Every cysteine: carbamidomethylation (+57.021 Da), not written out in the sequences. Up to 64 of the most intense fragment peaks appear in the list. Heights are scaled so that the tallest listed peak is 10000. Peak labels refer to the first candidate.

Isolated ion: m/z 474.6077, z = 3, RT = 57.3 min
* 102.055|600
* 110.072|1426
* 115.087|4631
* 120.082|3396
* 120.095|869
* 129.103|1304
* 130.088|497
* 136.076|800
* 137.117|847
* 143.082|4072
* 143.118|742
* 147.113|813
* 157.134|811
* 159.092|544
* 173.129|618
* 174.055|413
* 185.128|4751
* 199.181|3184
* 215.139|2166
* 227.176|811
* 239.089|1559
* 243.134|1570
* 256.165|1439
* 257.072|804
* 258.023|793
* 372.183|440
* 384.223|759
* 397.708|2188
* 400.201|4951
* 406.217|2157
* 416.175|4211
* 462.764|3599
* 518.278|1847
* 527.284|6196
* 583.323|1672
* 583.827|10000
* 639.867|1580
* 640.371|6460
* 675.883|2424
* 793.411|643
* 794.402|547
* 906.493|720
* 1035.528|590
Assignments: 147.113 y1+ | 583.827 y10++ | 640.371 y11++ | 675.883 y12++ | 143.082 b2+ | 256.165 b3+ | 384.223 b4+ | 129.103 y1-H2O+ | 130.088 y1-NH3+ | 115.087 a2+
What it could be:
* AALQELLSKGLIK with a calcium ion in place of two protons (+37.947 Da) (unlocalised) | 0.40
* none of these | 0.60

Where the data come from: Sample conditions: organism: Homo sapiens; hepatitis C virus; strain: Huh7.5; material: cell lysate streptavidin pull-down; extract: biotinylated proteins, streptavidin enrichment, in-gel trypsin digest. Digest: trypsin. Tandem mass spectra were obtained on Q Exactive by means of HCD fragmentation.